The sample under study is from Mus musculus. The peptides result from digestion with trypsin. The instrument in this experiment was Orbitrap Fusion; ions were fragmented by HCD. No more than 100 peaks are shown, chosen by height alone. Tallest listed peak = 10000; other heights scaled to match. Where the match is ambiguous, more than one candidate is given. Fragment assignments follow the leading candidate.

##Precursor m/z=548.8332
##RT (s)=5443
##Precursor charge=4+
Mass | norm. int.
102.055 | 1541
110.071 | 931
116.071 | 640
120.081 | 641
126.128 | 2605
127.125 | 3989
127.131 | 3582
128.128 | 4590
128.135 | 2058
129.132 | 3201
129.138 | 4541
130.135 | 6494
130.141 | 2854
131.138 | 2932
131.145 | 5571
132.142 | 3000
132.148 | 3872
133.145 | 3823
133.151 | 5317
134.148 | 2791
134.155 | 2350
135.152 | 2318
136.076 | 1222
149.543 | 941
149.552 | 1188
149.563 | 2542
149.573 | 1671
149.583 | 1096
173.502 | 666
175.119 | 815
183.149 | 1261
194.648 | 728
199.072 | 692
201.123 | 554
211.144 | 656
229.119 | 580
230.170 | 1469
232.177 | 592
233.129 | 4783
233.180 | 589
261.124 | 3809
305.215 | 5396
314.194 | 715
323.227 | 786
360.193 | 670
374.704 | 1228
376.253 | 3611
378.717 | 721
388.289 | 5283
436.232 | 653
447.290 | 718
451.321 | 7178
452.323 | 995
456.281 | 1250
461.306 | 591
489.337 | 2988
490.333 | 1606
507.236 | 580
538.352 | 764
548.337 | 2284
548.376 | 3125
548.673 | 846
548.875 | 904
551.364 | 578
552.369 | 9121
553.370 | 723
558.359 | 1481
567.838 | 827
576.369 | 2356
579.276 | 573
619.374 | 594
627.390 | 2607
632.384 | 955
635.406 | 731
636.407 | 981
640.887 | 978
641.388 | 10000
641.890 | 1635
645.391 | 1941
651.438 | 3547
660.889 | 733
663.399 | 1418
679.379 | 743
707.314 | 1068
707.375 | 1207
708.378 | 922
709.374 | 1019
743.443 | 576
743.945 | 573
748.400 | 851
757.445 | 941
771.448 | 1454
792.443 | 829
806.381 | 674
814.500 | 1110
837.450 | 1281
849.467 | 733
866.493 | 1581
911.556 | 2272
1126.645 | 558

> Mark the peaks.
451.321 -> y1+; 552.369 -> y2+; 651.438 -> y3+; 814.500 -> y4+; 911.556 -> y5+; 456.281 -> y5++; 376.253 -> b1+; 489.337 -> b2+; 576.369 -> b3+; 663.399 -> b4+; 792.443 -> b5+; 849.467 -> b6+; 641.388 -> b7++; 771.448 -> b9++; 558.359 -> b3-H2O+; 645.391 -> b4-H2O+; 632.384 -> b7-H2O++; 635.406 -> a4+; 201.123 -> LS internal; 233.129 -> PY-CO internal; 261.124 -> PY internal; 360.193 -> PYV internal; 490.333 -> GK(+304.21) internal; 619.374 -> EGK(+304.21) internal; 102.055 -> E immonium; 136.076 -> Y immonium; 305.215 -> cleaved tag; 126.128 -> reporter; 127.125 -> reporter; 127.131 -> reporter; 128.128 -> reporter; 128.135 -> reporter; 129.132 -> reporter; 129.138 -> reporter; 130.135 -> reporter; 130.141 -> reporter; 131.138 -> reporter; 131.145 -> reporter; 132.142 -> reporter; 132.148 -> reporter; 133.145 -> reporter; 133.151 -> reporter; 134.148 -> reporter; 134.155 -> reporter; 135.152 -> reporter; 452.323 -> y1+ iso1; 553.370 -> y2+ iso1; 641.890 -> b7++ iso1

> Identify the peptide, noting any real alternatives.
(+304.21)-ALSSEGK(+304.21)PYVTK(+304.21)
Confidence: secure
Probable second peptide in the scan: (+304.21)-AATMSAVEAATC(+57.02)R, 3+, precursor 548.28. Ions: 175.119 -> y1+; 447.290 -> b2+; 507.236 -> y4+; 548.337 -> b3+; 679.379 -> b4+; 707.314 -> y6+; 806.381 -> y7+; 837.450 -> b6+